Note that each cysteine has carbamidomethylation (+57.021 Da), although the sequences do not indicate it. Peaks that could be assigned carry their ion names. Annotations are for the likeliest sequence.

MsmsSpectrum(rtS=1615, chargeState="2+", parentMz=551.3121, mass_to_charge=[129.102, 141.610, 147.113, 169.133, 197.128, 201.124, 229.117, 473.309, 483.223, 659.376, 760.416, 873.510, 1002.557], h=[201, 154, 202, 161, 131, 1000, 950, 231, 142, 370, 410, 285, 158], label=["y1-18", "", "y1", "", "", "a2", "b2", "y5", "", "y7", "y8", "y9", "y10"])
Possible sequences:
1) VELTADGGVIK (confident)
Chemical formula: C48H84N12O17
Calculated monoisotopic mass: 1100.6077 Da
Precursor mass error: +1.7 ppm
Bonds covered: 6 of 10
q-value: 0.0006
Stretches of unproven order: A5-D6, G7-I10

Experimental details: Conditions of this sample: organism: Plasmodium falciparum. enzyme=trypsin. The fragments were produced by HCD.